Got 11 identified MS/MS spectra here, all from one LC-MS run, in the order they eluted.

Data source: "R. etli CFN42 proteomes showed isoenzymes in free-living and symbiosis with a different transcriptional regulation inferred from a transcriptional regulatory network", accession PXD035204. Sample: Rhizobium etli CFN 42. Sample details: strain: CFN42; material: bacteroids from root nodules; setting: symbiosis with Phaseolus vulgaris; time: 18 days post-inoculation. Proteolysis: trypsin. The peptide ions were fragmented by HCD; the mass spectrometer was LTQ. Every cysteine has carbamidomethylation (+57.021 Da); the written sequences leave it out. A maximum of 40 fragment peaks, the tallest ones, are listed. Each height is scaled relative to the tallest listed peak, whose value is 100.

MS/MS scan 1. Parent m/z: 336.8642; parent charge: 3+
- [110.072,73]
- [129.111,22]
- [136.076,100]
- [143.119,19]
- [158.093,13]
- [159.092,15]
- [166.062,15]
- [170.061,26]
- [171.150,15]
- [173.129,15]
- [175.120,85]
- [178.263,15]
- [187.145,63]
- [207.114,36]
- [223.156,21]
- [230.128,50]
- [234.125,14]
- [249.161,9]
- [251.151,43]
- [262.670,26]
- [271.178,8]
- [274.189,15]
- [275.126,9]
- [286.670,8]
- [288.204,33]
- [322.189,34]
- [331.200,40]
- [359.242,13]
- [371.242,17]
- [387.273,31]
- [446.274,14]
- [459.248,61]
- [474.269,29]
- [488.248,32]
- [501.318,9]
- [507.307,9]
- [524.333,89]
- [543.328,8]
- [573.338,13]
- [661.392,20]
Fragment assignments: 175.120 (y1) | 274.189 (y2) | 387.273 (y3) | 524.333 (y4) | 262.670 (y4^2) | 661.392 (y5) | 331.200 (y5^2) | 158.093 (y1-NH3) | 507.307 (y4-NH3) | 234.125 (b4-H2O^2) | 207.114 (a2) | 223.156 (internal LH-CO) | 251.151 (internal LH) | 275.126 (internal HH) | 110.072 (immonium H) | 136.076 (immonium Y)
Interpretation: AYLHHLVR (firm, 99%)
Modifications: none
Formula: C47H73N15O10
Matched intensity: 54%
Backbone bonds with an ion: 5 of 7
Stretches of unproven order: A1-L3

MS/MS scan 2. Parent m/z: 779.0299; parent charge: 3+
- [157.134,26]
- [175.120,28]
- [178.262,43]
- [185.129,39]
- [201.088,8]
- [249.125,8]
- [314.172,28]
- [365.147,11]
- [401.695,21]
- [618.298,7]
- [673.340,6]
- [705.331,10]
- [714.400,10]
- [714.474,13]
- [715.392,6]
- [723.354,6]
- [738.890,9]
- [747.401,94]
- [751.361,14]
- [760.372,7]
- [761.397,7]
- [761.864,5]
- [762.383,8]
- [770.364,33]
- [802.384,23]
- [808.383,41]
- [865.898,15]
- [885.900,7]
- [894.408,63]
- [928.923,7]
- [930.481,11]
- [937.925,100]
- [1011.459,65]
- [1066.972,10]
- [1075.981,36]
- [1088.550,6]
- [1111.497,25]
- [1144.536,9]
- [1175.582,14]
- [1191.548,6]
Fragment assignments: 175.120 (y1) | 618.298 (y8) | 705.331 (y9) | 802.384 (y10) | 401.695 (y10^2) | 1144.536 (y14) | 751.361 (y18^2) | 808.383 (y19^2) | 865.898 (y20^2) | 894.408 (y21^2) | 937.925 (y22^2) | 1011.459 (y23^2) | 1075.981 (y24^2) | 1111.497 (y25^2) | 185.129 (b2) | 314.172 (b3) | 1191.548 (b12) | 885.900 (y21-NH3^2) | 928.923 (y22-H2O^2) | 1066.972 (y24-H2O^2) | 157.134 (a2) | 201.088 (internal AE)
Interpretation: LAEFSGDNGGSRPSSAPSGGGGGGTR (firm, 99%)
Modifications: none
Formula: C93H147N33O38
Matched intensity: 66%
Backbone bonds with an ion: 13 of 25
Stretches of unproven order: G9-R12, P13-A16, G19-T25

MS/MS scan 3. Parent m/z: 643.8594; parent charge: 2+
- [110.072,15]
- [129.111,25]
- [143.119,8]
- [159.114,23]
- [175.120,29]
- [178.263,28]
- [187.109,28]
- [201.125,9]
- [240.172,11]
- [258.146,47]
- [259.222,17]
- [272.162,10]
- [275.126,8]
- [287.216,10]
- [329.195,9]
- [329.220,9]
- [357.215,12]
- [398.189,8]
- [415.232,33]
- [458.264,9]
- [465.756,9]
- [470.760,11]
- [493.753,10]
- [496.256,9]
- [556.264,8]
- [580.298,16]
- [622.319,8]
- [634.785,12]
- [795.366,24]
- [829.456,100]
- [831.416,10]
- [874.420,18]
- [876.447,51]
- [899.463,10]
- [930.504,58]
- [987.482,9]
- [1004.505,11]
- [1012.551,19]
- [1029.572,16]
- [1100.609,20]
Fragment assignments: 175.120 (y1) | 829.456 (y8) | 415.232 (y8^2) | 930.504 (y9) | 465.756 (y9^2) | 1029.572 (y10) | 1100.609 (y11) | 187.109 (b2) | 258.146 (b3) | 357.215 (b4) | 458.264 (b5) | 1012.551 (y10-NH3) | 159.114 (a2) | 329.220 (a4) | 201.125 (internal VT) | 272.162 (internal AVT)
Interpretation: SVAVTPQASGTIR (good, 90%)
Modifications: none
Formula: C54H95N17O19
Matched intensity: 55%
Backbone bonds with an ion: 5 of 12
Stretches of unproven order: S1-V2, P6-I12

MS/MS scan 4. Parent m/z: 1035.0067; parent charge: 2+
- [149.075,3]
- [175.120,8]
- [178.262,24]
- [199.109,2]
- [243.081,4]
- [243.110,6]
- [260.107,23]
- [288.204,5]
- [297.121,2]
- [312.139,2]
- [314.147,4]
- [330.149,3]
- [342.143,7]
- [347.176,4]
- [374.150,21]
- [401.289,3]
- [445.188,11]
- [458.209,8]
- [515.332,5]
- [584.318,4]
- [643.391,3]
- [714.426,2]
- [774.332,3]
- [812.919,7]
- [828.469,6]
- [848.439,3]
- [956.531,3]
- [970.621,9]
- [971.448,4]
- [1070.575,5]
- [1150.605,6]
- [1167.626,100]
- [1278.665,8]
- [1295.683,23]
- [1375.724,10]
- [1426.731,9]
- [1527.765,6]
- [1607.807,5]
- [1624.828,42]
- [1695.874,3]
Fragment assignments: 175.120 (y1) | 288.204 (y2) | 401.289 (y3) | 515.332 (y4) | 643.391 (y5) | 714.426 (y6) | 828.469 (y7) | 956.531 (y8) | 1070.575 (y9) | 1167.626 (y10) | 584.318 (y10^2) | 1295.683 (y11) | 1426.731 (y12) | 1527.765 (y13) | 1624.828 (y14) | 812.919 (y14^2) | 1695.874 (y15) | 848.439 (y15^2) | 260.107 (b2) | 374.150 (b3) | 445.188 (b4) | 774.332 (b7) | 1150.605 (y10-NH3) | 1278.665 (y11-NH3) | 1607.807 (y14-NH3) | 243.081 (b2-NH3) | 199.109 (internal PT) | 243.110 (internal QN) | 312.139 (internal PTM-H2O) | 314.147 (internal QNA) | 330.149 (internal PTM) | 458.209 (internal PTMQ)
Interpretation: MQNAPTMQPNQNAQNILR (firm, 99%)
Modifications: none
Formula: C84H141N29O28S2
Matched intensity: 84%
Backbone bonds with an ion: 16 of 17
Stretches of unproven order: M1-Q2

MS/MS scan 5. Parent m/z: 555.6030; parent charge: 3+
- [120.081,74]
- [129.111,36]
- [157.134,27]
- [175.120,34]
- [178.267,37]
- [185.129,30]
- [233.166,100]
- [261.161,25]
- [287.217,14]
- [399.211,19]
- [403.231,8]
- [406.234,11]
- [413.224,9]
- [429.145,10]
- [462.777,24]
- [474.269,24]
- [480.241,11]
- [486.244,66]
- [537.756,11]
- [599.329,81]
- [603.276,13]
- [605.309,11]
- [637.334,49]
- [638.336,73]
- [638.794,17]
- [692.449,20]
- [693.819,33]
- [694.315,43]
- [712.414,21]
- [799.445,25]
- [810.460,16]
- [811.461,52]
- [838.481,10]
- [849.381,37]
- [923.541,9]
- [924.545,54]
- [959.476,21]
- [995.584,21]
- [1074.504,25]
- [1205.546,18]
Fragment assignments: 175.120 (y1) | 399.211 (y3) | 486.244 (y4) | 599.329 (y5) | 712.414 (y6) | 799.445 (y7) | 959.476 (y8) | 480.241 (y8^2) | 1074.504 (y9) | 537.756 (y9^2) | 1205.546 (y10) | 603.276 (y10^2) | 638.794 (y11^2) | 261.161 (b2) | 693.819 (y12-H2O^2) | 694.315 (y12-NH3^2) | 233.166 (a2) | 120.081 (immonium F)
Interpretation: FLQAMDCSILSSHR (firm, 99%)
Modifications: only the fixed ones
Formula: C70H113N21O22S2
Matched intensity: 52%
Backbone bonds with an ion: 11 of 13
Stretches of unproven order: F1-L2, S12-H13

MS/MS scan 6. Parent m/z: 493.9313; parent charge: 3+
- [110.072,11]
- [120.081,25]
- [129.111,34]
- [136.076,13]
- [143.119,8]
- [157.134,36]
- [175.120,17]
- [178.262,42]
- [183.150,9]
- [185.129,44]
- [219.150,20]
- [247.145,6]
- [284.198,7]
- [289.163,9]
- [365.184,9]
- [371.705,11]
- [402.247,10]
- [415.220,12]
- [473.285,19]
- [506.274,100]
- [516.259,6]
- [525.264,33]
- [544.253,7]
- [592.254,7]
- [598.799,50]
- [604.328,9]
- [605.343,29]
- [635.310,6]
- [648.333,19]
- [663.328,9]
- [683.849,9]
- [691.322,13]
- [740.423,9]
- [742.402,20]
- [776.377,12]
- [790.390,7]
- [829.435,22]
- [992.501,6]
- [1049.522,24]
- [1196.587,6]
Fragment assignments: 175.120 (y1) | 506.274 (y4) | 605.343 (y5) | 742.402 (y6) | 371.705 (y6^2) | 829.435 (y7) | 415.220 (y7^2) | 992.501 (y8) | 1049.522 (y9) | 525.264 (y9^2) | 1196.587 (y10) | 598.799 (y10^2) | 648.333 (y11^2) | 683.849 (y12^2) | 185.129 (b2) | 284.198 (b3) | 516.259 (y9-H2O^2) | 157.134 (a2) | 219.150 (internal VF-CO) | 247.145 (internal VF) | 110.072 (immonium H) | 120.081 (immonium F) | 136.076 (immonium Y)
Interpretation: LAVFGYSHVPSFR (firm, 99%)
Modifications: none
Formula: C71H102N18O17
Matched intensity: 71%
Backbone bonds with an ion: 10 of 12
Stretches of unproven order: P10-F12

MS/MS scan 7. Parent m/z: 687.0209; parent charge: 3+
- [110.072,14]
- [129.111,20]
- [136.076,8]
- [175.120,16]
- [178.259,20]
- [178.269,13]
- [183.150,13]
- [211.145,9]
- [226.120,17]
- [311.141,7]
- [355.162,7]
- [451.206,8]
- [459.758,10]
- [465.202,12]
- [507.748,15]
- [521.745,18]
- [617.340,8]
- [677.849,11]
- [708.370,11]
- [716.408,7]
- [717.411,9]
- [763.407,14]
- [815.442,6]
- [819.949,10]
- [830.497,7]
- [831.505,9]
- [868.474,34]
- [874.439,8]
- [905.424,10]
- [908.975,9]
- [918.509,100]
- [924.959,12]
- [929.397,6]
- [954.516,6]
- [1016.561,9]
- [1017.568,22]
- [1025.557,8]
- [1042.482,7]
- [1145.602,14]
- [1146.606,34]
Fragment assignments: 175.120 (y1) | 708.370 (y6) | 918.509 (y8) | 459.758 (y8^2) | 1017.568 (y9) | 874.439 (y15^2) | 924.959 (y16^2) | 211.145 (b2) | 905.424 (b8) | 1042.482 (b9) | 521.745 (b9^2) | 183.150 (a2) | 110.072 (immonium H) | 136.076 (immonium Y)
Interpretation: LPTGYMQNHVPLGLYAER (good, 90%)
Modifications: none
Formula: C93H143N25O26S
Matched intensity: 44%
Backbone bonds with an ion: 7 of 17
Stretches of unproven order: L1-P2, G4-N8, P11-L12, G13-E17

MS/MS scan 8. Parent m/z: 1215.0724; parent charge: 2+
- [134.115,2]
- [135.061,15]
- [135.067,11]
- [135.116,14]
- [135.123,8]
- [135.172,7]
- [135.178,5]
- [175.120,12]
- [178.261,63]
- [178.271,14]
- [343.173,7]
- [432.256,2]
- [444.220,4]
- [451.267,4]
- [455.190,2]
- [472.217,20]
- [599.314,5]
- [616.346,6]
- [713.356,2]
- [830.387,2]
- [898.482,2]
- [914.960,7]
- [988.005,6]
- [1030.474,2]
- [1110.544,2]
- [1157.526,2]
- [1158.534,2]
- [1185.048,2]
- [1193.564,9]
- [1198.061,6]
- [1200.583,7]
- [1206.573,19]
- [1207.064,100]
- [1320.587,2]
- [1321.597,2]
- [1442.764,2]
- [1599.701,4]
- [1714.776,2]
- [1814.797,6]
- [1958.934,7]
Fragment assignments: 175.120 (y1) | 432.256 (y4) | 616.346 (y6) | 343.173 (b3) | 472.217 (b4) | 830.387 (b7) | 1157.526 (b10) | 1320.587 (b11) | 599.314 (y6-NH3) | 713.356 (y7-NH3) | 455.190 (b4-NH3) | 444.220 (a4) | 1206.573 (precursor-NH3^2) | 1158.534 (b10+i) | 1321.597 (b11+i)
Interpretation: RGEEPFNAQQYFMTNPSLSGR (good, 90%)
Modifications: none
Formula: C105H157N31O34S
Matched intensity: 22%
Backbone bonds with an ion: 8 of 20
Stretches of unproven order: R1-E3, P5-N7, A8-Q10, F12-N15, P16-S17, L18-G20

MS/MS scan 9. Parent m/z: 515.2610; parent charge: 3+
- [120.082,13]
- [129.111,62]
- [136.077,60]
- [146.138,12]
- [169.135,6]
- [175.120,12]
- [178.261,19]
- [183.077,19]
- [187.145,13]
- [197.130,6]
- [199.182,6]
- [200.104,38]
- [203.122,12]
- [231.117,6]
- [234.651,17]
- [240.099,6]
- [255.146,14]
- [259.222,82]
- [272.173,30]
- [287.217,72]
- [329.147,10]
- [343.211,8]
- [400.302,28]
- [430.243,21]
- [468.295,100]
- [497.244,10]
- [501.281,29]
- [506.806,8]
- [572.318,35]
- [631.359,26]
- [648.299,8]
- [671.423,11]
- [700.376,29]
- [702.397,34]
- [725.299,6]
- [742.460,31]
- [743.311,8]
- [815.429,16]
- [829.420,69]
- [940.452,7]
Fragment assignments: 175.120 (y1) | 272.173 (y2) | 468.295 (y4) | 234.651 (y4^2) | 631.359 (y5) | 702.397 (y6) | 231.117 (b2) | 743.311 (b6) | 255.146 (y2-NH3) | 725.299 (b6-H2O) | 203.122 (a2) | 120.082 (immonium F) | 136.077 (immonium Y)
Interpretation: MVYDSFVAYPVPR (firm, 99%)
Modifications: none
Formula: C73H106N16O19S
Matched intensity: 34%
Backbone bonds with an ion: 7 of 12
Stretches of unproven order: M1-V2, Y3-F6, P10-V11

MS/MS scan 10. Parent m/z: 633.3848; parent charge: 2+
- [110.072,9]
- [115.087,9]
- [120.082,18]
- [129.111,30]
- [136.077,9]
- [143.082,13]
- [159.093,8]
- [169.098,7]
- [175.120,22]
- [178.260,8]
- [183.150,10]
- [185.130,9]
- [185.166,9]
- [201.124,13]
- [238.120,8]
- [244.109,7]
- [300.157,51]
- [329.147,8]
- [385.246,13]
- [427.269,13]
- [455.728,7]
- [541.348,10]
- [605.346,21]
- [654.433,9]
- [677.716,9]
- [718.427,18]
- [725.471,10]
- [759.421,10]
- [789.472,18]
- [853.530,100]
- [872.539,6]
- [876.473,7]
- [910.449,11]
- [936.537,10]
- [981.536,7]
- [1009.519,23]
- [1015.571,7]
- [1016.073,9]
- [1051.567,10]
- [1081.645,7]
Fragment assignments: 175.120 (y1) | 853.530 (y8) | 427.269 (y8^2) | 1081.645 (y10) | 185.130 (b2) | 300.157 (b3)
Interpretation: LADIPGILLQGR (good, 90%)
Modifications: none
Formula: C57H100N16O16
Matched intensity: 34%
Backbone bonds with an ion: 4 of 11
Stretches of unproven order: L1-A2, P5-G11
Likely interfering peptide: AAADFALGM[Oxidation]LLR (2+), giving 143.082 (b2) | 329.147 (b4) | 605.346 (y5) | 718.427 (y6) | 789.472 (y7) | 936.537 (y8) | 1051.567 (y9)

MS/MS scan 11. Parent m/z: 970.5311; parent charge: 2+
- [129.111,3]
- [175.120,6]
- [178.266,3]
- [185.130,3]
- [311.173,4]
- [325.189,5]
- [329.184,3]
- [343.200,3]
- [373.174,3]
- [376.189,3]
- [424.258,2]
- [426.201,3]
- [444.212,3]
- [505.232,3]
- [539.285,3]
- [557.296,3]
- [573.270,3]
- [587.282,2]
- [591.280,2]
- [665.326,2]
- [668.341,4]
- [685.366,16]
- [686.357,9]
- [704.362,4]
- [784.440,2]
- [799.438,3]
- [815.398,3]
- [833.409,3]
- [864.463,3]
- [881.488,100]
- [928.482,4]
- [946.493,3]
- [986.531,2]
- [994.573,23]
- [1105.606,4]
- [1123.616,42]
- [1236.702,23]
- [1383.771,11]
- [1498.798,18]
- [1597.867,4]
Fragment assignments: 175.120 (y1) | 685.366 (y6) | 784.440 (y7) | 881.488 (y8) | 994.573 (y9) | 1123.616 (y10) | 1236.702 (y11) | 1383.771 (y12) | 1498.798 (y13) | 1597.867 (y14) | 799.438 (y14^2) | 185.130 (b2) | 343.200 (b4) | 557.296 (b6) | 704.362 (b7) | 946.493 (b9) | 668.341 (y6-NH3) | 864.463 (y8-NH3) | 1105.606 (y10-H2O) | 325.189 (b4-H2O) | 424.258 (b5-H2O) | 539.285 (b6-H2O) | 686.357 (b7-H2O) | 928.482 (b9-H2O) | 311.173 (internal VPN) | 329.184 (internal AGTV) | 373.174 (internal GTVD) | 376.189 (internal DFI) | 505.232 (internal DFIE)
Interpretation: IAGTVDFIEIPVPNAVER (firm, 99%)
Modifications: none
Formula: C88H142N22O27
Matched intensity: 91%
Backbone bonds with an ion: 11 of 17
Stretches of unproven order: I1-A2, G3-T4, P13-E17